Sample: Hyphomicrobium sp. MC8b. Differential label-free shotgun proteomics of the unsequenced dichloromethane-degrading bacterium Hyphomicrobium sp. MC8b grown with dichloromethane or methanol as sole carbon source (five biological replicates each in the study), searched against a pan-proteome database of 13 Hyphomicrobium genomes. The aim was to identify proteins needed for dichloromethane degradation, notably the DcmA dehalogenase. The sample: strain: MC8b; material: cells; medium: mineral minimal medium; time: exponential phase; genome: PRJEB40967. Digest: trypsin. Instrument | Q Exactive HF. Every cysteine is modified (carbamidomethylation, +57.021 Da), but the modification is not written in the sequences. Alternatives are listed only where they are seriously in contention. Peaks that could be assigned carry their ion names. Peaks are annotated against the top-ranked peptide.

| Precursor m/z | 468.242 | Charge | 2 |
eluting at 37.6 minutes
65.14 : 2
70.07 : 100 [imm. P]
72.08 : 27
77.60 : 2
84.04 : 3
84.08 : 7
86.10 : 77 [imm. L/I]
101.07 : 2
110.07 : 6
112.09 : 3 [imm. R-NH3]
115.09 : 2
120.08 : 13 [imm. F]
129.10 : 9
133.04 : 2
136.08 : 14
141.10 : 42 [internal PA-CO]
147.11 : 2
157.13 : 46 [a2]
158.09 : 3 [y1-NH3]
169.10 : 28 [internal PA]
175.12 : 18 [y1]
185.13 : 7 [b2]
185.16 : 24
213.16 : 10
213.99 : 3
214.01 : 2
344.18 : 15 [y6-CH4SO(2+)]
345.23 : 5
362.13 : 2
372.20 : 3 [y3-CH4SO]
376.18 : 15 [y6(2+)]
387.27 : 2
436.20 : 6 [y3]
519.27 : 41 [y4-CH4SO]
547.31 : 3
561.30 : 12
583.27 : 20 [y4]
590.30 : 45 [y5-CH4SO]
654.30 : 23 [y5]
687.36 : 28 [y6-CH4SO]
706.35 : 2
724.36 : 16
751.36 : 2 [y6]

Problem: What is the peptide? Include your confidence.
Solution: ALPAFNM(ox)R (98%)

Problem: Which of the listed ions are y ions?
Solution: y1, y3, y4, y5 and y6.